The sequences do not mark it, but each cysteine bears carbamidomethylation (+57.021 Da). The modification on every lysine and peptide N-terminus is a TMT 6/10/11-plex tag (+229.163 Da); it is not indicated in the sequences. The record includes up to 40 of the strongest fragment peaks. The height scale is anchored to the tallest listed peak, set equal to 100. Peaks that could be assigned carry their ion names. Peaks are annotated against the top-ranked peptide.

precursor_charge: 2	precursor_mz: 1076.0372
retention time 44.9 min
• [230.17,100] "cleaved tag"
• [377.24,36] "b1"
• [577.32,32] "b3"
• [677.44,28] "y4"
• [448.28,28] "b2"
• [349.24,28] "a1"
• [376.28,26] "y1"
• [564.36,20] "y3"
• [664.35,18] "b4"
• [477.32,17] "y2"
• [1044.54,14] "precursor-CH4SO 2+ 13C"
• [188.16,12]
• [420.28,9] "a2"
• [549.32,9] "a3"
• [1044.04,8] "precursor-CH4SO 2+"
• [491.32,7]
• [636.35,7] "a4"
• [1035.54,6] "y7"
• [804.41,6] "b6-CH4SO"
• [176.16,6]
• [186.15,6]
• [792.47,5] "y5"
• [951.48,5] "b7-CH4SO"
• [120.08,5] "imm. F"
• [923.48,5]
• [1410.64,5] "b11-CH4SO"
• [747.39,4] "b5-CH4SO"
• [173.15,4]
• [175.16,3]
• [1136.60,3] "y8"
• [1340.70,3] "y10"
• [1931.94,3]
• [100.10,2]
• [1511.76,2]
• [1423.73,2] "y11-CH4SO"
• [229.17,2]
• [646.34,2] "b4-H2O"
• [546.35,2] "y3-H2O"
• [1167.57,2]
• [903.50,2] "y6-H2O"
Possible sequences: {"FAESM[Oxidation]GFTNEDLSTK": 0.99}
Calculated monoisotopic mass: 2150.0607 Da; Error: -0.4 ppm; Explained intensity: 89%; From protein: N(4)-(beta-N-acetylglucosaminyl)-L-asparaginase (Aga, Q64191); Residues: 135-149; Protein's organism: Mus musculus; Observed mass: 2150.060 Da

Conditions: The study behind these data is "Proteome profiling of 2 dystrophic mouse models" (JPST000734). The sample is from Mus musculus. Sample conditions: strain: C57BL/6 background; material: tibialis anterior muscle; health: mixed: healthy and Duchenne muscular dystrophy models; time: 80 weeks of age; multiplexed genotypes: wild type, mdx, mdx52 (3 mice each); fraction: IEF fraction 25. The protease used was trypsin. Mass spectrometer: Q Exactive. Fragmentation method: HCD.